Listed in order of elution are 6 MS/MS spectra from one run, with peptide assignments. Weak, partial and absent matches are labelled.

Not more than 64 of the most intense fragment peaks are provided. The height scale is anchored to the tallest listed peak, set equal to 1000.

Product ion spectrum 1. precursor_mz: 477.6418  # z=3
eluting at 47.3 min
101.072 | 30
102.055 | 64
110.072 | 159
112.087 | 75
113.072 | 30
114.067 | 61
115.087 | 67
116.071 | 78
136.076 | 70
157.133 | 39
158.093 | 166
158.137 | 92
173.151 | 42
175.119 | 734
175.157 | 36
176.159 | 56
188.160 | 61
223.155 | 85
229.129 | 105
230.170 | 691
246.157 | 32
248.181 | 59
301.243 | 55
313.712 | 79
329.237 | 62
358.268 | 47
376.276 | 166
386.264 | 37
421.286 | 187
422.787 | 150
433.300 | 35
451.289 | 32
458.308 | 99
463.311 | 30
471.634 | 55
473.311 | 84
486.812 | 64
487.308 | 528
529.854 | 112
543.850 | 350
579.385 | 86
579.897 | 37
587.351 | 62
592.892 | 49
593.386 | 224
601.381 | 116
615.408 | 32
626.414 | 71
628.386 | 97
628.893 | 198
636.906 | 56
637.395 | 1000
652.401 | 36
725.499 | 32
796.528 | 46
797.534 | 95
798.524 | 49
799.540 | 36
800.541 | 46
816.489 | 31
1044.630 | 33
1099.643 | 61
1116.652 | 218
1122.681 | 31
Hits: {"[TMT6plex]-KK[TMT6plex]EELVAR": "80%"}
Precursor neutral mass: 1429.904 Da
Matched peaks: y1 175.119, y2 246.157, y4 458.308, y5 587.351, b1 358.268, b3^2 422.787, b4^2 487.308, b5^2 543.850, b6^2 593.386, y1-17 158.093, y2-17 229.129, precursor-18^3 471.634, imm. E 102.055, imm. R-17 112.087, whole tag 230.170

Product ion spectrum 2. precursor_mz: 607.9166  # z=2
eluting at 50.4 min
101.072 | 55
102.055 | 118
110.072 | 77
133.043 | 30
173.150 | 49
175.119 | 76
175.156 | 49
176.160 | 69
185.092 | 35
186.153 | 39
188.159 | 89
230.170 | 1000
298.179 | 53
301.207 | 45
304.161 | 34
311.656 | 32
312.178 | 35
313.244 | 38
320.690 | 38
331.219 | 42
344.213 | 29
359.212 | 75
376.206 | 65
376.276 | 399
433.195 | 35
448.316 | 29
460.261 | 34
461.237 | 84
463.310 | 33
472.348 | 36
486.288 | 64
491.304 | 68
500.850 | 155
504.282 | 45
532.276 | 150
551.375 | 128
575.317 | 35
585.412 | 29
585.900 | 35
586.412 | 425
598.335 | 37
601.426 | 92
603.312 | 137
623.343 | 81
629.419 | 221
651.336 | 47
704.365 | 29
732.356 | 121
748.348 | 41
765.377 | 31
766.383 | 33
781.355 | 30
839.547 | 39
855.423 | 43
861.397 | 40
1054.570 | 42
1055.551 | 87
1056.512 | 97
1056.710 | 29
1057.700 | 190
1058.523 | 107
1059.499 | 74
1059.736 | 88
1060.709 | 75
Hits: {"ITGK[TMT6plex]PIK[TMT6plex]": "95%"}
Mods: a TMT 6/10/11-plex tag on K4 and a TMT 6/10/11-plex tag on K7
Share of listed intensity explained: 42%
Precursor neutral mass: 1213.819 Da
Matched peaks: y1 376.276, y3 586.412, y5^2 500.850, y6^2 551.375, b4 629.419, a4 601.426, whole tag 230.170

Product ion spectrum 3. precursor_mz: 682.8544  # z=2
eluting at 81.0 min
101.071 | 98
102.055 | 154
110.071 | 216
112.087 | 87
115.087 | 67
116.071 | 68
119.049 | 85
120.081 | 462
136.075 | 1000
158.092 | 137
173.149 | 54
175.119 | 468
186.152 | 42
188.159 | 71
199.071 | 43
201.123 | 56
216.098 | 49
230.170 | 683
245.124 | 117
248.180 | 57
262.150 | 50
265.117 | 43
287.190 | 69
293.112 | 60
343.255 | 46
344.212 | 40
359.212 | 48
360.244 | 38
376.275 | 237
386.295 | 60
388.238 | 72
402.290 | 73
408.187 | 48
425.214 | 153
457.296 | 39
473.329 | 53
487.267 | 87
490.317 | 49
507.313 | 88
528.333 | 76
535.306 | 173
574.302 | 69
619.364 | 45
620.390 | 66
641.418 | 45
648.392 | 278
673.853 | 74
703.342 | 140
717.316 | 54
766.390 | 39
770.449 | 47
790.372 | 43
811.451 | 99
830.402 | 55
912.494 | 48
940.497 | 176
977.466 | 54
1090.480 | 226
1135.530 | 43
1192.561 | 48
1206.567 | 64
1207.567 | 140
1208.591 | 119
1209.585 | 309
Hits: {"[TMT6plex]-GTFLYEYSR": "99%"}
Mods: a TMT 6/10/11-plex tag on the N-terminus
Share of listed intensity explained: 61%
Protein's organism: Canis lupus
Precursor neutral mass: 1363.694 Da
Matched peaks: y1 175.119, y2 262.150, y3 425.214, y5 717.316, y6 830.402, y7 977.466, b1 287.190, b2 388.238, b3 535.306, b4 648.392, b5 811.451, b6 940.497, y1-17 158.092, y2-17 245.124, y3-17 408.187, a2 360.244, a3 507.313, a4 620.390, a6 912.494, precursor-18^2 673.853, int(YE-28) 265.117, int(YE) 293.112, imm. E 102.055, imm. R-17 112.087, imm. F 120.081, imm. Y 136.075, whole tag 230.170

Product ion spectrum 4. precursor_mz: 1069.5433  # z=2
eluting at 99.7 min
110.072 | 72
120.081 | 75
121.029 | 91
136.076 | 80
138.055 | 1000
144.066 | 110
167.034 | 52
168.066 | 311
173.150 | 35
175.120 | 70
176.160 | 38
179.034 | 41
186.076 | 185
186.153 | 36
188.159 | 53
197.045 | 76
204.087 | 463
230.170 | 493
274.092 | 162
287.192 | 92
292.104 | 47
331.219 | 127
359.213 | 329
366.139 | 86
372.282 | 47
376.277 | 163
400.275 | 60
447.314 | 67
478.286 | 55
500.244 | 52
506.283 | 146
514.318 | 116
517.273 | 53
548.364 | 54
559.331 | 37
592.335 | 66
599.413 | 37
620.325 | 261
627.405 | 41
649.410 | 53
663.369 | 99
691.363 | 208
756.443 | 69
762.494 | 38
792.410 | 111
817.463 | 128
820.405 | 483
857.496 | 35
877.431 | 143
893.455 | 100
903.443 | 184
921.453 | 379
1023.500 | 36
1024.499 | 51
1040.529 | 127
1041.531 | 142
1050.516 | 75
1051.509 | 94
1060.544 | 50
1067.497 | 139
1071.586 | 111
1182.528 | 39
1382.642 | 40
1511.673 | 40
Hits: {"[TMT6plex]-GINLETVDAAFTC[Carbamidomethyl]PGTSR": "90%"}
Mods: a TMT 6/10/11-plex tag on the N-terminus and carbamidomethylation on C13
Share of listed intensity explained: 20%
Precursor neutral mass: 2137.072 Da
Matched peaks: y1 175.120, y5 517.273, y10 1067.497, y11 1182.528, y13 1382.642, y14 1511.673, b1 287.192, b2 400.275, b3 514.318, b4 627.405, b5 756.443, b6 857.496, b8 1071.586, y5-17 500.244, a2 372.282, a4 599.413, precursor-18^2 1060.544, imm. F 120.081, whole tag 230.170

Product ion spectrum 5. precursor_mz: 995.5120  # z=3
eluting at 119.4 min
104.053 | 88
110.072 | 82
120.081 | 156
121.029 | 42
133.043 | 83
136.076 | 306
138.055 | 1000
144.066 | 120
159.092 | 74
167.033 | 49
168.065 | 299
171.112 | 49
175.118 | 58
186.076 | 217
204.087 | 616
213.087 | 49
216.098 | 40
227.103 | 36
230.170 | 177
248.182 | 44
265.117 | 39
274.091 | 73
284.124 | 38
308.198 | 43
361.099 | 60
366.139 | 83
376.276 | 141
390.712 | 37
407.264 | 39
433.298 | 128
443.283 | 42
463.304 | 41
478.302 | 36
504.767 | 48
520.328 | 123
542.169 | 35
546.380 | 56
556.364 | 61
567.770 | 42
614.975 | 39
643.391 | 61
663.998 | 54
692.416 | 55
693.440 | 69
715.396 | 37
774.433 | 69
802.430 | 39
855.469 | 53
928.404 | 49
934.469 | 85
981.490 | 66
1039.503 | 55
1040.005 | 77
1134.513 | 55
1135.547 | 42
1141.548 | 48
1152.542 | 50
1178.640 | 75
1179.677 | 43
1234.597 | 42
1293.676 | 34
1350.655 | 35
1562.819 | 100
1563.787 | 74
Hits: {"[TMT6plex]-NVLSMC[Carbamidomethyl]MSVVAPTADGGLNLTSTFLR as its M+1 isotope": "90%"}
Mods: a TMT 6/10/11-plex tag on the N-terminus and carbamidomethylation on C6
Share of listed intensity explained: 21%
Precursor neutral mass: 2983.514 Da (M+1 peak)
Matched peaks: y1 175.118, y11 1178.640, y12 1293.676, y15 1562.819, b2 443.283, b3 556.364, b4 643.391, b5 774.433, b6 934.469, b8 1152.542, b10 1350.655, b8-18 1134.513, b9-17 1234.597, imm. M 104.053, imm. F 120.081, imm. C(cam) 133.043, whole tag 230.170

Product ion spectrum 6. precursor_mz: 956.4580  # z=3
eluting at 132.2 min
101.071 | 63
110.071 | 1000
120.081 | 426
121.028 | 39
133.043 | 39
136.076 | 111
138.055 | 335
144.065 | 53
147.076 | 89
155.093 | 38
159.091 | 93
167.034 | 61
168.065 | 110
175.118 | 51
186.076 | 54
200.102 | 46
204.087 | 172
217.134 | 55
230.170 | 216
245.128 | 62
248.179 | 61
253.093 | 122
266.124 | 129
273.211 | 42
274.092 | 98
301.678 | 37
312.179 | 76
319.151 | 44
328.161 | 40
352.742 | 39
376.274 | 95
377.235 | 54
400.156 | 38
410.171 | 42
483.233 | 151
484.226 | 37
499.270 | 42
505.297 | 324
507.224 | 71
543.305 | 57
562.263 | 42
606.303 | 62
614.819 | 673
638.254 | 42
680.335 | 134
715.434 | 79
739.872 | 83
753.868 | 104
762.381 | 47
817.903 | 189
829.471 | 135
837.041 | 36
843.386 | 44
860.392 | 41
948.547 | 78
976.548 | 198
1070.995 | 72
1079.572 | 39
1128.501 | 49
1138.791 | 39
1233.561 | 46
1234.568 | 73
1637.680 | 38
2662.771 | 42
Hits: {"[TMT6plex]-FQPLNFHDMFQPFFDMIHQAQ": "99%"}
Mods: a TMT 6/10/11-plex tag on the N-terminus
Share of listed intensity explained: 66%
Protein's organism: Canis lupus
Precursor neutral mass: 2866.352 Da
Matched peaks: y1 147.076, y4 483.233, y10 1233.561, b1 377.235, b2 505.297, b4 715.434, b5 829.471, b6 976.548, b8^2 614.819, b9^2 680.335, b10^2 753.868, b11^2 817.903, b15^2 1070.995, y2-18 200.102, y3-18 328.161, b8-17^2 606.303, a6 948.547, int(PF-28) 217.134, int(PF) 245.128, int(HD) 253.093, int(HQ) 266.124, int(FFD) 410.171, int(PFFD) 507.224, imm. Q 101.071, imm. H 110.071, imm. F 120.081, whole tag 230.170

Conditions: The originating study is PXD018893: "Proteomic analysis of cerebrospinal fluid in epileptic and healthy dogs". In terms of species, the sample is from Canis lupus familiaris. The sample: material: cerebrospinal fluid. Digestion was done with trypsin. What were the spectra measured on? Q Exactive Plus.